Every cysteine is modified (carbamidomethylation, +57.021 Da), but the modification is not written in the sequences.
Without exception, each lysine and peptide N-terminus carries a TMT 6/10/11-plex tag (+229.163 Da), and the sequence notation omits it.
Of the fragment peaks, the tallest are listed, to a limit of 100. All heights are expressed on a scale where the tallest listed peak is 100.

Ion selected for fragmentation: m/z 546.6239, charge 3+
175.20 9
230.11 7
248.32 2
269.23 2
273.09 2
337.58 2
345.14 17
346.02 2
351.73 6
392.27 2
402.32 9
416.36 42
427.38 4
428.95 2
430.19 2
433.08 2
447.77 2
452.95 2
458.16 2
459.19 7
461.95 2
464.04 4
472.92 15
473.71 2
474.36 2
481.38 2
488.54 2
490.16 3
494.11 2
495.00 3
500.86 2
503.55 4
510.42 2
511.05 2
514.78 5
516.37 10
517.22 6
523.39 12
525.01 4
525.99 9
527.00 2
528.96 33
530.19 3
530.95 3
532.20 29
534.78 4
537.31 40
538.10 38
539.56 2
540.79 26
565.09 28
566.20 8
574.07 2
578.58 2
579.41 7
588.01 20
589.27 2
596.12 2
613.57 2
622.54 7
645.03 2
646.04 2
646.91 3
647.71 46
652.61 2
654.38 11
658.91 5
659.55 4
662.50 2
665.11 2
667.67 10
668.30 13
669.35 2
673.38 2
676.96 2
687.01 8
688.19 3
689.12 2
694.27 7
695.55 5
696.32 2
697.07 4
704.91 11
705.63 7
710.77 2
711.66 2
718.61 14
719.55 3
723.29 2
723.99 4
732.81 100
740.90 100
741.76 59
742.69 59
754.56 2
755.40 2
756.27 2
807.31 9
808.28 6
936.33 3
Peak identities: 175.20 -> y1, 345.14 -> b1, 416.36 -> b3^2, 472.92 -> b4^2, 537.31 -> b5^2, 540.79 -> precursor-H2O^3, 565.09 -> y4, 566.20 -> y4 isotope, 588.01 -> b6^2, 647.71 -> y8^2, 668.30 -> b7^2, 694.27 -> y5, 732.81 -> b8^2, 807.31 -> y6, 936.33 -> y7
Matches:
1. DKELETCER [confident, 99%]
Molecular formula: C62[13C]8H118N16[15N]2O24S
Mass error: +0.2 ppm
Taxon: Saccharomyces cerevisiae

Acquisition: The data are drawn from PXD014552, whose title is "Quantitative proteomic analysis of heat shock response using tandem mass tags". The origin of the sample is Saccharomyces cerevisiae. Yeast proteome changes during the heat shock response were quantified with TMT 2-plex labelling to assess the precision of peptide-level quantitation using multinotch MS3. Each labelled mix combines two conditions, was fractionated by basic-pH reversed-phase chromatography, and was analysed as a series of fractions; three such experiments were run. MS2 resolution: low (0.5 m/z tolerance).